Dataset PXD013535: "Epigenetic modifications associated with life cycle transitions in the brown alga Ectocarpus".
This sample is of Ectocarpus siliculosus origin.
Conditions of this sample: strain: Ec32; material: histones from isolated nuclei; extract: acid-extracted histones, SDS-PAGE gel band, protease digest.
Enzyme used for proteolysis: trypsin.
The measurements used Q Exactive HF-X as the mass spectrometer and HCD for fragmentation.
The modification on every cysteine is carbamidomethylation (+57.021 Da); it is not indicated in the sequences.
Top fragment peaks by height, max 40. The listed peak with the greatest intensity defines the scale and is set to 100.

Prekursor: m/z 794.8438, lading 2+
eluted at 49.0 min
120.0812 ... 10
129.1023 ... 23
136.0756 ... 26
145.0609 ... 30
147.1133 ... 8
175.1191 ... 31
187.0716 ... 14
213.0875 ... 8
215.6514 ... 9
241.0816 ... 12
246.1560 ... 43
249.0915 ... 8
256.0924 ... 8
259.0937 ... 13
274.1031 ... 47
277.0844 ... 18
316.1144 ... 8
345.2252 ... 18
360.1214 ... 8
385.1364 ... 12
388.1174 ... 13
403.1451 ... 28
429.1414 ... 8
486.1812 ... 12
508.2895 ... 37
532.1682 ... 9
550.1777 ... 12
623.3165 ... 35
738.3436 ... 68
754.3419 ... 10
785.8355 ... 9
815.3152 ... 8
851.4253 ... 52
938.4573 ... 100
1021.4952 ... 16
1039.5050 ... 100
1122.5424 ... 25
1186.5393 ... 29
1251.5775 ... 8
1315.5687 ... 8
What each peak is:
y1: 175.1191
y2: 246.1560
y3: 345.2252
y4: 508.2895
y5: 623.3165
y6: 738.3436
y7: 851.4253
y8: 938.4573
y9: 1039.5050
y10: 1186.5393
b2: 145.0609
b3: 274.1031
b4: 403.1451
b5: 550.1777
y9-H2O: 1021.4952
y10-CH4SO: 1122.5424
y11-CH4SO: 1251.5775
b3-H2O: 256.0924
b4-H2O: 385.1364
b5-CH4SO: 486.1812
b5-H2O: 532.1682
prec-H2O++: 785.8355
internal GE: 187.0716
internal EE-H2O: 241.0816
internal M(+15.99)T: 249.0915
internal EE: 259.0937
internal EM(+15.99): 277.0844
internal GEE: 316.1144
Imm-Y: 136.0756
Possible peptides: {"SGEEM(+15.99)TSLDDYVAR": "very high, 99%"}
Mods: oxidation on M5
Elemental formula: C64H101N17O28S
Monoisotopic mass: 1587.6723 Da
Cleavages seen: 12 of 13
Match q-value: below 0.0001
From protein: Heat shock protein 90 (HSP2, D7FJU9)
Protein's organism: Ectocarpus siliculosus
Precursor neutral mass: 1587.673 Da
Stretches of unproven order: S1-G2